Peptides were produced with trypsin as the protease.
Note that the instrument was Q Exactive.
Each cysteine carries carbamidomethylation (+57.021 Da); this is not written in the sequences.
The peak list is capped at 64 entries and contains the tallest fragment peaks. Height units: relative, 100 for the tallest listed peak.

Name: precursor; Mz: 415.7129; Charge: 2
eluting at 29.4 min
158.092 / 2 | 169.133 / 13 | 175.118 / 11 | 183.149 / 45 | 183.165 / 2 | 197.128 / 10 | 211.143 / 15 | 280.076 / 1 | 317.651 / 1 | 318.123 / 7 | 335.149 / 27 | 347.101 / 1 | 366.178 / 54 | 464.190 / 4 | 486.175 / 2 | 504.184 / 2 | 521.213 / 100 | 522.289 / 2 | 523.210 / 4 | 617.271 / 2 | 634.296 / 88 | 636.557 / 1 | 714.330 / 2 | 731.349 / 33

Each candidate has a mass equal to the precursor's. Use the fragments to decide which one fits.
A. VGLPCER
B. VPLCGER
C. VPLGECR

VPLGECR, listed as C. Compare the matched b and y ions: 4 for A, 7 for B and 9 for C.

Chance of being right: 0.99
Fragment assignments:
158.092 y1-NH3
169.133 a2
175.118 y1
183.149 int. PL-CO
197.128 b2
211.143 int. PL
317.651 y5++
318.123 y2-NH3
335.149 y2
347.101 int. GEC
366.178 y6++
464.190 y3
504.184 y4-NH3
521.213 y4
617.271 y5-NH3
634.296 y5
731.349 y6